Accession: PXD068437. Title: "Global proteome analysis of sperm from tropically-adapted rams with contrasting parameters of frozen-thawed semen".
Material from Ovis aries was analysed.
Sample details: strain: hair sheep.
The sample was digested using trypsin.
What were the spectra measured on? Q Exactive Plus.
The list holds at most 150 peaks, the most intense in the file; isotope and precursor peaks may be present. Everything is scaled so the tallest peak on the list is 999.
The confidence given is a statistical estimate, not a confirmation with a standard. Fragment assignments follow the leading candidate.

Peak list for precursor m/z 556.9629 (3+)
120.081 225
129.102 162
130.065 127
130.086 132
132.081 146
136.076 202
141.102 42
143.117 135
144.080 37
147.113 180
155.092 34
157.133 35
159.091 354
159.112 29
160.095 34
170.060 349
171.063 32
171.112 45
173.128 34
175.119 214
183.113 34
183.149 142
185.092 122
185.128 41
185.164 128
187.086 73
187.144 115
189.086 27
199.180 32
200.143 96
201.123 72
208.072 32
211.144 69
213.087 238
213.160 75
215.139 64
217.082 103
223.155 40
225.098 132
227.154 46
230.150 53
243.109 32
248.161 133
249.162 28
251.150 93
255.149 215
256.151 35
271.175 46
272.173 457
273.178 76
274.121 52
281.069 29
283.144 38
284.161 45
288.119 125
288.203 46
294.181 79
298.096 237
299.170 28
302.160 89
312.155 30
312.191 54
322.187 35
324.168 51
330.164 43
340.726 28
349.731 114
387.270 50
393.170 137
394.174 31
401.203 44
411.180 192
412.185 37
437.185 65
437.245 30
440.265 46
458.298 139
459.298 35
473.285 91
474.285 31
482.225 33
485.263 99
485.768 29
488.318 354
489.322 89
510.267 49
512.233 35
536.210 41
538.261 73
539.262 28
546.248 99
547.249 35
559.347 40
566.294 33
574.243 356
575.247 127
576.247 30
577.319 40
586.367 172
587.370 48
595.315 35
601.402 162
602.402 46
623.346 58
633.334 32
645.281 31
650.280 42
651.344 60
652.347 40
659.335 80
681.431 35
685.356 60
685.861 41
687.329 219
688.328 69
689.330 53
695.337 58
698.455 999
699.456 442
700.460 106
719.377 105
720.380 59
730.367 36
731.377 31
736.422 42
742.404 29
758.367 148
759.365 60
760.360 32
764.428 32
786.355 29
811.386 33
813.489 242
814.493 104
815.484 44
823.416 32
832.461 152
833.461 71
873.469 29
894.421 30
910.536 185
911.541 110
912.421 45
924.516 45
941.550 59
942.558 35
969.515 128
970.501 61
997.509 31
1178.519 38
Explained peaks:
a2 272.173
imm(W) 159.091
y1 147.113
y1-H2O 129.102
y7 832.461
y4 458.298
y2 248.161
y1-NH3 130.086
y8 969.515
y6 719.377
y8²⁺ 485.263
a2 13C 273.178
y7 13C 833.461
y12²⁺ 685.356
y6 13C 720.380
y2-H2O 230.150
y12²⁺ 13C 685.861
y5 559.347
y10²⁺ 577.319
y4 13C 459.298
imm(W) 13C 160.095
y11-NH3²⁺ 633.334
y8²⁺ 13C 485.768
y2 13C 249.162
Possible identities:
* WLSEALHLC(cam)TPLTK - confident
PTMs: carbamidomethylation on C9; Calculated monoisotopic mass: 1667.8705 Da; Precursor error: -2.2 ppm; Measured neutral mass: 1667.867 Da; Stretches of unproven order: W1-L2, S3-E4, A5-L6, P11-L12
Likely co-fragmented peptide: HC(cam)LYIAPDPLTVLR, 3+, precursor 556.64. Ions: y1 175.119, y2 288.203, b2 298.096, y3 387.270, b3 411.180, y4 488.318, b4 574.243, y5 601.402, b5 687.329, y6 698.455, b6 758.367, y7 813.489, y8 910.536